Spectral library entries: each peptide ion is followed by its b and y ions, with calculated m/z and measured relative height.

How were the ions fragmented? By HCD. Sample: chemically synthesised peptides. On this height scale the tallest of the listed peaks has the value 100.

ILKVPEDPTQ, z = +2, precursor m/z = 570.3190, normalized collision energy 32
    147.076 100 y1
    227.175 23 b2
    248.124 31 y2
    345.177 64 y3
    355.270 23 b3
    398.234 2 b7++
    446.761 2 b8++
    454.339 95 b4
    460.204 22 y4
    551.392 2 b5
    589.246 1 y5
    680.434 7 b6
    686.299 73 y6
    785.368 19 y7
    795.461 18 b7
    892.514 2 b8
    913.463 45 y8
    993.562 9 b9
    1026.547 14 y9

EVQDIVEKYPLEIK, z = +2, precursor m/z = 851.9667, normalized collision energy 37
    147.113 38 y1
    229.118 33 b2
    260.197 37 y2
    357.177 26 b3
    389.239 14 y3
    472.204 34 b4
    502.324 4 y4
    585.288 12 b5
    599.376 100 y5
    684.356 3 b6
    762.440 34 y6
    813.399 2 b7
    890.535 16 y7
    1019.577 18 y8
    1104.557 8 b9
    1118.646 22 y9
    1231.730 6 y10
    1346.757 5 y11

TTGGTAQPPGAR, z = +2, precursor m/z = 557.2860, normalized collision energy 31
    203.103 20 b2
    303.178 1 y3
    317.146 3 b4
    400.230 6 y4
    418.193 2 b5
    489.230 3 b6
    497.283 100 y5
    506.762 2 y11++
    617.289 5 b7
    625.342 23 y6
    696.379 23 y7
    797.426 8 y8
    854.448 10 y9
    911.469 61 y10